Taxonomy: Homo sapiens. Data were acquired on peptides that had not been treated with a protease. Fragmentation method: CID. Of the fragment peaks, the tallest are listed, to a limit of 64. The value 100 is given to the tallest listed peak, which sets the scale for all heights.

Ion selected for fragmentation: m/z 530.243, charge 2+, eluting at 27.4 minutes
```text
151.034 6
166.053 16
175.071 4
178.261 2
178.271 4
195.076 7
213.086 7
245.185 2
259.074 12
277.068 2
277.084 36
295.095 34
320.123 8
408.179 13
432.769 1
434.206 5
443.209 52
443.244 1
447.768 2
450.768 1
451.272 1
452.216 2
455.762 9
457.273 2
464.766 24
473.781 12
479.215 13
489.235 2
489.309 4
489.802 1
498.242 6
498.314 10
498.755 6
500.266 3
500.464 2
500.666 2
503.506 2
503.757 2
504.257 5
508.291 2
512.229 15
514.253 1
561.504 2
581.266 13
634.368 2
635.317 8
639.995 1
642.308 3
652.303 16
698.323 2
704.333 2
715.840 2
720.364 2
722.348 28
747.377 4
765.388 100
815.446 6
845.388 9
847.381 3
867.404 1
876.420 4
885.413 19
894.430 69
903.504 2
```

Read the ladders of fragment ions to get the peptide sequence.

At charge 2+, a precursor m/z of 530.243 gives a neutral mass of 1058.471 Da.

y series (read from the C-terminus; start 19.018, water plus a proton):
y1 166.053: +147.035 = M(+15.99)
y2 295.095: +129.042 = E
y3 408.179: +113.084 = L/I
y4 479.215: +71.036 = A
y5 635.317: +156.102 = R
y6 722.348: +87.031 = S
y7 885.413: +163.065 = Y
Remaining mass between the last y ion and MH+: 174.07 = possibly A + C, or S + S (order not shown)

b ladder as read from the N-terminus, with a proton (1.007) as the base:
b2 175.071: +174.064 = possibly A + C, or S + S (order not shown)
b(n) 581.266: +406.195 = an unread stretch
b(n) 652.303: +71.037 = A
b(n) 765.388: +113.085 = L/I
b(n) 894.430: +129.042 = E
From: last b ion; to: whole peptide (MH+ - H2O); difference: 147.04 = M(+15.99)

Together the steps give <174.064>YSRALEM[Oxidation], with each open stretch written as its mass. I and L are not distinguished.

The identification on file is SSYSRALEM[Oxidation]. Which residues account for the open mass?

SS accounts for the 174.064 gap (calc. 174.064).
The whole peptide comes to 1058.470 Da, against 1058.471 measured.

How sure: 0.99
Interpreted peaks: 166.053: y1 | 175.071: b2 | 277.084: y2-H2O | 295.095: y2 | 320.123: b3-H2O | 408.179: y3 | 434.206: y7-H2O^2+ | 443.209: y7^2+ | 479.215: y4 | 498.242: precursor-CH4SO^2+ | 581.266: b5 | 635.317: y5 | 652.303: b6 | 704.333: y6-H2O | 722.348: y6 | 747.377: b7-H2O | 765.388: b7 | 867.404: y7-H2O | 876.420: b8-H2O | 885.413: y7 | 894.430: b8